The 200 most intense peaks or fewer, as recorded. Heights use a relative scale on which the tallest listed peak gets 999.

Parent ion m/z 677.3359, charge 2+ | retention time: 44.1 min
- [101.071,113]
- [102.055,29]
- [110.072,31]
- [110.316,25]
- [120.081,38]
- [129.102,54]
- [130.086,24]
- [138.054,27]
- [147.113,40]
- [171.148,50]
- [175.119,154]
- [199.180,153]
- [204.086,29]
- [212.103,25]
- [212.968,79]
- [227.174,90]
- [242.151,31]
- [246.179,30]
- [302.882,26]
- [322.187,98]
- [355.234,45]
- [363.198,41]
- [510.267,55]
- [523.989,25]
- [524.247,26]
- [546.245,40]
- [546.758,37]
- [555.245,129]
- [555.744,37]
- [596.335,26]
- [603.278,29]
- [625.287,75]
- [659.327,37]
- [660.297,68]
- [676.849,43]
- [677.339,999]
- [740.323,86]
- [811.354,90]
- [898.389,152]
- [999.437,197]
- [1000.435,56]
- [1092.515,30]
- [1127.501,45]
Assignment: LLQTSADDFTSR
Probability: 99%
Also possible: none
Formula: C57H92N16O22; Monoisotopic mass: 1352.6572 Da; Precursor mass error: +0.0 ppm; Matched intensity: 75%; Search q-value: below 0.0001; Source protein: Fibrocystin (PKHD1, E1BK86); Precursor neutral mass: 1352.657 Da
Marked peaks: immonium Q 101.071; immonium F 120.081; y1 175.119; a2 199.180; b2 227.174; int(LQ) 242.151; b3 355.234; y3 363.198; y4 510.267; y10-H2O²⁺ 555.245; y10-H2O²⁺ M+1 555.744; b6-H2O 596.335; y5 625.287; prec²⁺ 677.339; y6 740.323; y7 811.354; y8 898.389; y9 999.437; y9 M+1 1000.435; b10 1092.515; y10 1127.501

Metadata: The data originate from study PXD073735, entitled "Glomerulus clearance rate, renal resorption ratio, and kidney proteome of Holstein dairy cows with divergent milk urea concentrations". The sample derives from Bos taurus. Sample conditions: strain: German Holstein; material: kidney cortex and medulla; medium: total mixed ration, 15% crude protein. The digestion used trypsin. MS/MS acquired on Q Exactive HF.